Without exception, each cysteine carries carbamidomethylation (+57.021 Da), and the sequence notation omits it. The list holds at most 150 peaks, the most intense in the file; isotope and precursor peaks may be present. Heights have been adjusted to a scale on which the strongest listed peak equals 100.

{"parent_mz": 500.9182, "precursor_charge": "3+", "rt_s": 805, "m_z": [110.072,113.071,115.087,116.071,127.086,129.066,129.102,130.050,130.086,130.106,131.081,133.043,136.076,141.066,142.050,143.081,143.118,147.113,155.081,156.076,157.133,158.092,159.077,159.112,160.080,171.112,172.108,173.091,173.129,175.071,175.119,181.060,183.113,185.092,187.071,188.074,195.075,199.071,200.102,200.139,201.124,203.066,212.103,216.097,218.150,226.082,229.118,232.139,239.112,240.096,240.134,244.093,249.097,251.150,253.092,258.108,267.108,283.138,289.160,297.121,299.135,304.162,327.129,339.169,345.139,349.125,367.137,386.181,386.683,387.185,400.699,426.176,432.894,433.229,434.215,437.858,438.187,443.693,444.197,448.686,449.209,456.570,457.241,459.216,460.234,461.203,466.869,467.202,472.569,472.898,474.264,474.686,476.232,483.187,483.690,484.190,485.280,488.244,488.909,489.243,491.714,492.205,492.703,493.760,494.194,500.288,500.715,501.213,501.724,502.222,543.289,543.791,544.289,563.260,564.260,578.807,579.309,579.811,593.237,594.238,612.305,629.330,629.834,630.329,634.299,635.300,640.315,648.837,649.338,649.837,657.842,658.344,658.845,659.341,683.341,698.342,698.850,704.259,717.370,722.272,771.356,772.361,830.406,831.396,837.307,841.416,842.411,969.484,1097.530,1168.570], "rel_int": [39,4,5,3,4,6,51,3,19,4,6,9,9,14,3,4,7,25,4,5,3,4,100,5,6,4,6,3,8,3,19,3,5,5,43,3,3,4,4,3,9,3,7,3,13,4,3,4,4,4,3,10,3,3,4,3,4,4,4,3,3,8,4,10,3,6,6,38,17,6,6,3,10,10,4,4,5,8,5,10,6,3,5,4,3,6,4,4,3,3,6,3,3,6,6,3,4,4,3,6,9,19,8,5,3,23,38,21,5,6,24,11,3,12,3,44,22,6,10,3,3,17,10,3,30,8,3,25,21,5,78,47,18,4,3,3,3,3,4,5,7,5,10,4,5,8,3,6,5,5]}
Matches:
1) DAGTAVRPSGDQQAK [99%]
Chemical formula: C60H101N21O24
Theoretical neutral mass: 1499.7328 Da
Intensity explained: 49%
Bond coverage: 9 of 14
Protein match: Sec1 (GL50803_0091761, A0A644F1K6)
Position in protein: 443-457
Peak assignments:
AG internal	129.066
y1-H2O	129.102
y1-NH3	130.086
y1-H2O M+1	130.106
AV-CO internal	143.118
y1	147.113
TA-H2O internal	155.081
a2	159.077
a2 M+1	160.080
AV internal	171.112
QA-CO internal	172.108
TA internal	173.091
PS internal	185.092
b2	187.071
b2 M+1	188.074
QA internal	200.102
y2-H2O	200.139
y2-NH3	201.124
a3	216.097
y2	218.150
b3-H2O	226.082
b3	244.093
b4-H2O	327.129
b4	345.139
y4-NH3	457.241
y4	474.264
y9(2+)	493.760
y10(2+)	543.289
y10(2+) M+1	543.791
y10(2+) M+2	544.289
y11(2+)	578.807
y11(2+) M+1	579.309
y11(2+) M+2	579.811
y12(2+)	629.330
y12(2+) M+1	629.834
y13-H2O(2+)	648.837
y13-H2O(2+) M+1	649.338
y13-H2O(2+) M+2	649.837
y13(2+)	657.842
y13(2+) M+1	658.344
y13(2+) M+2	658.845
y8	830.406
y9-NH3	969.484

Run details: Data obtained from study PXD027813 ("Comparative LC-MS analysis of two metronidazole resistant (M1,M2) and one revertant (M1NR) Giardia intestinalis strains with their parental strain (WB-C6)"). Material from Giardia lamblia ATCC 50803 was analysed. Conditions of this sample: material: trophozoite cells; medium: TYI-S-33; strain: WB-C6; genotype: parental, metronidazole sensitive. The peptides come from proteins digested with trypsin. Acquisition details: instrument Q Exactive Plus, fragmentation HCD.